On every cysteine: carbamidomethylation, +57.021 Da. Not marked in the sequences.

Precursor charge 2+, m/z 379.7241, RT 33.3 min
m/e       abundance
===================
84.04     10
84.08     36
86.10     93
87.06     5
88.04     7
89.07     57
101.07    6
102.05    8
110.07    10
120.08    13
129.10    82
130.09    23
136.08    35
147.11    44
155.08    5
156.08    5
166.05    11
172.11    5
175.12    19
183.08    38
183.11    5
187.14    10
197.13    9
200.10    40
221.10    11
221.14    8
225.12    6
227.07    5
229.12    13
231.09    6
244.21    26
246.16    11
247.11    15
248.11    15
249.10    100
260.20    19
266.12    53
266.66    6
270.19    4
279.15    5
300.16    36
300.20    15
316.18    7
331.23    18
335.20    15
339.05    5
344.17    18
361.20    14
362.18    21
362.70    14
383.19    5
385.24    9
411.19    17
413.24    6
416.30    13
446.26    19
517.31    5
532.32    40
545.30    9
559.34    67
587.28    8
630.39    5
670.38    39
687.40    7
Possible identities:
- AQLDAIK (very high)
Elemental formula: C33H59N9O11
Monoisotopic mass: 757.4334 Da
Backbone bonds with an ion: 6 of 6
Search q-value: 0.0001
Neutral mass: 757.434 Da
Order taken from the database: none
Labelled peaks:
86.10,imm. L/I
129.10,y(1)-H2O
559.34,y(5)
147.11,y(1)
200.10,b(2)
670.38,y(6)-NH3
183.08,b(2)-NH3
300.16,int(LDA)
84.08,imm. K-NH3
130.09,y(1)-NH3
260.20,y(2)
446.26,y(4)
331.23,y(3)
411.19,b(4)-NH3
335.20,y(6)-H2O++
84.04,imm. Q-NH3
687.40,y(6)
88.04,imm. D
413.24,int(LDAI)
101.07,imm. Q
172.11,a(2)

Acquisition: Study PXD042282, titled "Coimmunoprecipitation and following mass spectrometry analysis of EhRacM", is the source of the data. Derived from Entamoeba histolytica HM-1:IMSS. The study asks which proteins bind the Rho small GTPase EhRacM, a negative regulator of macropinocytosis in Entamoeba histolytica. HA-tagged EhRacM and an empty HA vector (mock) were expressed in trophozoites, crosslinked, and immunoprecipitated with anti-HA. Three independent co-IP pairs were analysed by shotgun proteomics. Conditions of this sample: strain: HM-1:IMSS; material: trophozoites; genotype: HA-EhRacM overexpression; treatment: DSP crosslinking; medium: BIS medium; extract: anti-HA co-immunoprecipitation eluate. Peptides were produced with trypsin as the protease. Instrument of acquisition: Orbitrap Fusion Lumos.